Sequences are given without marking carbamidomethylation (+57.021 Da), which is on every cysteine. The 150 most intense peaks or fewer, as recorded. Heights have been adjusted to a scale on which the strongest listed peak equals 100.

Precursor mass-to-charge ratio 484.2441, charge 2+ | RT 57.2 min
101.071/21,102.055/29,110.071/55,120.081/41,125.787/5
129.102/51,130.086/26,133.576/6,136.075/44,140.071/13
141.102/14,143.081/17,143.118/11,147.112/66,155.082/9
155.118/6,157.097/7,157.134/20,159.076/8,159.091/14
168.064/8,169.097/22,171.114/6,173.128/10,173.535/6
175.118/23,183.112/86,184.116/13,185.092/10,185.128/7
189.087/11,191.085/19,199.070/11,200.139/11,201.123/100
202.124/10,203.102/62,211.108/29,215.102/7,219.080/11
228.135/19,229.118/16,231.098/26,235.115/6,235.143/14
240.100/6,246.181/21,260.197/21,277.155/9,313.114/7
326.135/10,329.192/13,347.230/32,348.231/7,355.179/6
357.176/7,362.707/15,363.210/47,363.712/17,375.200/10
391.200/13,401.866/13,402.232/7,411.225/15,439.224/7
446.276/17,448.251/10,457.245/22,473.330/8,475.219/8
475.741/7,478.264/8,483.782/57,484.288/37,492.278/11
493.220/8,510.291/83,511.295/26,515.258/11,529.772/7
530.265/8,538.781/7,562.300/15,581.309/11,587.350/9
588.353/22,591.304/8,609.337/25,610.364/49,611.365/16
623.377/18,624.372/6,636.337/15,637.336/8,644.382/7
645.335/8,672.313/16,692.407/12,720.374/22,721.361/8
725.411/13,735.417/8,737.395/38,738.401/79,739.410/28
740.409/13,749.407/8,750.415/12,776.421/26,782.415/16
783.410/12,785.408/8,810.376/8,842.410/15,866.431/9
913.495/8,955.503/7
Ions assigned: 101.071 immonium Q; 102.055 immonium E; 129.102 y1-H2O+; 130.086 y1-NH3+; 136.075 immonium Y; 147.112 y1+; 159.091 immonium W; 203.102 a2+; 231.098 b2+; 260.197 y2+; 446.276 y3+; 609.337 y4+; 720.374 y5-NH3+; 737.395 y5+; 866.431 y6+
Sequence: TEQYWLK [confident, 99%]
Calculated mass: 966.4811 Da
Mass error: -7.7 ppm
Precursor neutral mass: 966.474 Da
Stretches of unproven order: none
Likely interfering peptide: EVDIYTVK, charge 2, m/z 483.76; its peaks: 229.118 b2+; 246.181 y2+; 347.230 y3+; 510.291 y4+; 623.377 y5+; 738.401 y6+

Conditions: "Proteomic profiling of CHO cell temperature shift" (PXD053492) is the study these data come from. The biological material was derived from Cricetulus griseus. The study asks how lowering culture temperature changes the proteome of a monoclonal antibody-producing CHO-K1 cell line. Shake-flask cultures were grown at 37 °C, and after 48 h some flasks were shifted to 31 °C while the others stayed at 37 °C. Cells were sampled for label-free LC-MS/MS proteomics. Experimental condition: strain: CHO-K1 (monoclonal antibody producing); material: cells; medium: SFM-II; treatment: temperature shift to 31 °C. Digestion enzyme: trypsin. How were the spectra acquired? On Orbitrap Eclipse, using HCD.